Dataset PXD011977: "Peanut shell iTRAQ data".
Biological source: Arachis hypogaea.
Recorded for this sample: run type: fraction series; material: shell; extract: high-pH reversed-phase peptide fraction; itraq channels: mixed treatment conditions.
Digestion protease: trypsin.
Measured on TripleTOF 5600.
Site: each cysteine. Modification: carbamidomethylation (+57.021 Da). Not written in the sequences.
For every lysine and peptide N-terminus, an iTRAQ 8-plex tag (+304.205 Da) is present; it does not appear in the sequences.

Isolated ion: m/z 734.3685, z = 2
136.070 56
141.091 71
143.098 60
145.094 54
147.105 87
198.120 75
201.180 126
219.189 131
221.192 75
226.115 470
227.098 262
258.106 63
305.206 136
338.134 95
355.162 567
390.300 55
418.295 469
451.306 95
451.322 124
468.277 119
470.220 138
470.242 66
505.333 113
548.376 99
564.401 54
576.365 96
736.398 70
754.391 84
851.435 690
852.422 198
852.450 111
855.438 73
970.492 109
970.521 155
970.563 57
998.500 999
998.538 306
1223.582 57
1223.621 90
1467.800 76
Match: ISACDFPQEP 99%
PTMs: only the fixed ones; Formula: C57[13C]7H98N15[15N]O21S; Bond coverage: 7 of 9; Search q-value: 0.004; Neutral mass: 1466.722 Da; Termini: one end was not made by the enzyme; Stretches of unproven order: P7-Q8, E9-P10
Peak labels:
y2-H2O: 227.098
y3-H2O: 355.162
a1: 390.300
b1: 418.295
y4: 470.220
b2: 505.333
a3: 548.376
b3: 576.365
b4: 736.398
b5: 851.435
b6: 998.500
b8: 1223.621